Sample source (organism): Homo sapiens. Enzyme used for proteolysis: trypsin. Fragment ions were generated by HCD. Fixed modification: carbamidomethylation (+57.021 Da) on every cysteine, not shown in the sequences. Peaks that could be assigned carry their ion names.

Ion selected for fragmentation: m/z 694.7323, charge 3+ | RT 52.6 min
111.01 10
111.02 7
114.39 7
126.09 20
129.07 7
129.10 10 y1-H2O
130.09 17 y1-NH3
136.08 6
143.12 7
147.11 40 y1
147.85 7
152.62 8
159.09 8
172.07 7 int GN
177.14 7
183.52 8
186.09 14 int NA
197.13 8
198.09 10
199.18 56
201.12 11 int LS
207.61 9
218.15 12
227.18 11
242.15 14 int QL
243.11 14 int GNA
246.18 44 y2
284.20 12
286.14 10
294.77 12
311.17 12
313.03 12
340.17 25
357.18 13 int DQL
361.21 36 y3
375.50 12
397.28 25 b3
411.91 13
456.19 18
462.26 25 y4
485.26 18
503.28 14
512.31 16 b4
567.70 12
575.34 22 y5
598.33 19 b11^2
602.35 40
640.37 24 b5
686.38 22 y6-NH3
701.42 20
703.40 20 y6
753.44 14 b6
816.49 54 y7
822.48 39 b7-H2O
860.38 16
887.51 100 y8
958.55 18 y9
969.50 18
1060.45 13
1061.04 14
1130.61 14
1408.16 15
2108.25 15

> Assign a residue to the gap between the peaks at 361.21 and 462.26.
The residue mass of threonine (T) is 101.05, which matches the gap of 101.05.

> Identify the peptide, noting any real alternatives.
- (ac)-LLKDQLSLGNAALQITDVK: very high

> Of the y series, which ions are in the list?
y1, y2, y3, y4, y5, y6, y7, y8 and y9.

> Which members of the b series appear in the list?
b3, b4, b5, b6 and b11.

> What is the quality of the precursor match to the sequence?
The m/z should be 694.7317 in theory, so the error is +0.9 ppm.

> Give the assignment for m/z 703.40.
Peak at m/z 703.40, assigned y6: the last 6 residues (QITDVK), charge 1+.